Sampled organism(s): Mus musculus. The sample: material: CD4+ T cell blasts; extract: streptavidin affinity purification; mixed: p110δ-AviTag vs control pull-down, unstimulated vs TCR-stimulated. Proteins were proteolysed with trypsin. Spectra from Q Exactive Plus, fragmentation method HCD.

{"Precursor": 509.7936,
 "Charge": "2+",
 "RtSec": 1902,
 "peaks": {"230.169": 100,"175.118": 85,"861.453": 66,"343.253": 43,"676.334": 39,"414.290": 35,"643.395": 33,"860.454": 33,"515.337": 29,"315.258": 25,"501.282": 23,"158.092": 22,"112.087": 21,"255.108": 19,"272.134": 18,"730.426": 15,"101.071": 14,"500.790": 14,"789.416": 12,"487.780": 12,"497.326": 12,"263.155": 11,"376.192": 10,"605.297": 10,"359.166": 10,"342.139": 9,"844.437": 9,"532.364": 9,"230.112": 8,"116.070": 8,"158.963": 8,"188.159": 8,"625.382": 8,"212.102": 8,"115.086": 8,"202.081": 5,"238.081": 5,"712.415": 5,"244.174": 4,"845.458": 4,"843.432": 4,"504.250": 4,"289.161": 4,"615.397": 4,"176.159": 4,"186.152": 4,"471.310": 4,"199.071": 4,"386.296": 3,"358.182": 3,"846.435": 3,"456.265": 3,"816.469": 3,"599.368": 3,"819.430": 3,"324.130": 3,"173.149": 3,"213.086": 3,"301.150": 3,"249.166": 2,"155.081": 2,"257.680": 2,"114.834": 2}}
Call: (+229.16)-LATQSNR
ID confidence: 99%
Precursor mass error: -4.3 ppm
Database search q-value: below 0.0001
Protein match: Tubulin-specific chaperone D (Tbcd, Q8BYA0)
Residues: 637-643
Peak labels: 101.071 = Imm-Q, 112.087 = Imm-R-NH3, 158.092 = y(1)-NH3, 175.118 = y(1), 202.081 = internal SN, 212.102 = internal TQ-H2O, 230.112 = internal TQ, 230.169 = intact tag, 272.134 = y(2)-NH3, 289.161 = y(2), 301.150 = internal ATQ, 315.258 = a(1), 343.253 = b(1), 358.182 = y(3)-H2O, 359.166 = y(3)-NH3, 376.192 = y(3), 386.296 = a(2), 414.290 = b(2), 497.326 = b(3)-H2O, 500.790 = p-H2O++, 501.282 = p-NH3++, 504.250 = y(4), 515.337 = b(3), 605.297 = y(5), 615.397 = a(4), 625.382 = b(4)-H2O, 643.395 = b(4), 676.334 = y(6), 712.415 = b(5)-H2O, 730.426 = b(5)